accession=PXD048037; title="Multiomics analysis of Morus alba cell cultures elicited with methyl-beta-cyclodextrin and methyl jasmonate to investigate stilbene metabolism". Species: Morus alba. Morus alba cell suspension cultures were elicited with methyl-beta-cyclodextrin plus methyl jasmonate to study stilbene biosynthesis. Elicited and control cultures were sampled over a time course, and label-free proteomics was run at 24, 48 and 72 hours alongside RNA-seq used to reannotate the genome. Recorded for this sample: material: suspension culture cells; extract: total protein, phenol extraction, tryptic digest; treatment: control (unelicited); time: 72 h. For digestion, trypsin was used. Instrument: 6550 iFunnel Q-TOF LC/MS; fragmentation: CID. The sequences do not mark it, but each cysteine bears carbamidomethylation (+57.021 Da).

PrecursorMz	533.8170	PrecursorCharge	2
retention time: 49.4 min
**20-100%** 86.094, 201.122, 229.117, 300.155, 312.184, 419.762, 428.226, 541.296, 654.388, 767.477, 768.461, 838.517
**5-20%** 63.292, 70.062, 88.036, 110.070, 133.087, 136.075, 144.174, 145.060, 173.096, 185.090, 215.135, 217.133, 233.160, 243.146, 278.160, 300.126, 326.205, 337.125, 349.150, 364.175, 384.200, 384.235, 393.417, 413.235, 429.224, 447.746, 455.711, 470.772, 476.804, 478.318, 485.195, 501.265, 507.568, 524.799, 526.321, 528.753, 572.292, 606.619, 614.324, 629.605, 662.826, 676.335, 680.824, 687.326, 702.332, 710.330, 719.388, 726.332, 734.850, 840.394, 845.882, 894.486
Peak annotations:
428.226 → y4
654.388 → y6
767.477 → y7
384.235 → y7++
838.517 → y8
419.762 → y8++
229.117 → b2
300.155 → b3
413.235 → b4
526.321 → b5
201.122 → a2
145.060 → GS internal
86.094 → Imm-L/I
110.070 → Imm-H
Candidate peptides:
- DLAILIHGSK | possible, 45%
- DLALIIHGSK | possible, 45%
Leucine and isoleucine cannot be told apart here.
Precursor neutral mass: 1065.619 Da